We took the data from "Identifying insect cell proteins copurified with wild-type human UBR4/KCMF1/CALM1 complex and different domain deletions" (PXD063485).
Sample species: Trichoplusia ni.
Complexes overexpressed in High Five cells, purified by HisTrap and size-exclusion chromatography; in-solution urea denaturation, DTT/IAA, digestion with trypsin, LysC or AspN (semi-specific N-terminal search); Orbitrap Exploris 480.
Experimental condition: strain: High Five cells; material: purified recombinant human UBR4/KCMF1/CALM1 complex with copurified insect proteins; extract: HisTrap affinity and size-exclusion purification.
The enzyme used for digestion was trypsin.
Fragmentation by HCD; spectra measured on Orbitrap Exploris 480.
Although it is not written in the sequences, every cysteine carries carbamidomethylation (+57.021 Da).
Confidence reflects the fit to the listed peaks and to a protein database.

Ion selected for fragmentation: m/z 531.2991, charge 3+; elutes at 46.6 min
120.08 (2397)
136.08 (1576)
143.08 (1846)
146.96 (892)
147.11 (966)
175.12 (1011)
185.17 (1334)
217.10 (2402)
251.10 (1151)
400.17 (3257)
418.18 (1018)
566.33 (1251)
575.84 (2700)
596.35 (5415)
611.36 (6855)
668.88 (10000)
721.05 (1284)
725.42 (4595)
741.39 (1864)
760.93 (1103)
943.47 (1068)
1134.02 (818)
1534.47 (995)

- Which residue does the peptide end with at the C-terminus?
  Arginine (R).

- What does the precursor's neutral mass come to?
  1590.875 Da, where the mass equals 3 times (m/z − 1.00728).

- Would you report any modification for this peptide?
  No, none to report.

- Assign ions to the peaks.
  175.12  y1
596.35  y5
575.84  y10^2
611.36  y11^2
668.88  y12^2
760.93  y14^2
143.08  b2
725.42  b8

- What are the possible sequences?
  {"AALDAAVLRDPLNPR": "90%"}

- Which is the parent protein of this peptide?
  Pre-mRNA-processing factor 39 isoform X1 (LOC113504863, A0A7E5WSK8), residues 831 to 845.